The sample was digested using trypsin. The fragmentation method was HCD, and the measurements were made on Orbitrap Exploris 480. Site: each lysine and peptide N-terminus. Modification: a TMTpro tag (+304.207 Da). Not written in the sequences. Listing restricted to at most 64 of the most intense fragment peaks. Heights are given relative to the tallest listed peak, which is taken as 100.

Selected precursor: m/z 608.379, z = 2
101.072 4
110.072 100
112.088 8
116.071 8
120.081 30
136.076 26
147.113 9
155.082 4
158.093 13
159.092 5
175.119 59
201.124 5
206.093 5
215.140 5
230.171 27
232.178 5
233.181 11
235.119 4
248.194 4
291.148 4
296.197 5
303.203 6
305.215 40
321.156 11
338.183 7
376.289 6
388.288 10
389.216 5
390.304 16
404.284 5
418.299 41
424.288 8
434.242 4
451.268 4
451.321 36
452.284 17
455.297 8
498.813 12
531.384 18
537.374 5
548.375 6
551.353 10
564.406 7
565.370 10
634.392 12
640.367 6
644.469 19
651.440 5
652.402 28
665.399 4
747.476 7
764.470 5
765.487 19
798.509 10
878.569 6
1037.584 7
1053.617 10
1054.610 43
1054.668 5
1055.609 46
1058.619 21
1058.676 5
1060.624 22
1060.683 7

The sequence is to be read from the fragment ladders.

From precursor m/z 608.379 and charge 2+, the neutral mass comes to 1214.743 Da.

y series, reading in from the C-terminus, initial value water plus a proton (19.018):
y1 175.119: +156.101 = R
y2 338.183: +163.064 = Y
y3 451.268: +113.085 = L/I
y5 665.399: +214.131 = a gap that could be L/I + T
y6 764.470: +99.071 = V
Interval from the last y ion to the full peptide (MH+): 451.28 = F with the terminal +304.21

b series | from N-terminus | start H+ (1.007):
b1 452.284: +451.277 = F with the terminal +304.21
b2 551.353: +99.069 = V
b3 652.402: +101.049 = T
b4 765.487: +113.085 = L/I
b5 878.569: +113.082 = L/I
Subtracting water and the last b ion from MH+: 319.17 = a gap that could be R + Y

The match is FVTLLYR (calculated mass 1214.735 Da). The mass differences alone cannot distinguish L from I.

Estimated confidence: near certain
Interpreted peaks: immonium R-NH3 at 112.088, immonium F at 120.081, immonium Y at 136.076, y1-NH3 at 158.093, y1 at 175.119, whole tag at 305.215, y2-NH3 at 321.156, y2 at 338.183, a1 at 424.288, y3-NH3 at 434.242, y3 at 451.268, b1 at 452.284, b2 at 551.353, b3-H2O at 634.392, b3 at 652.402, y5 at 665.399, b4-H2O at 747.476, y6 at 764.470, b4 at 765.487, b5 at 878.569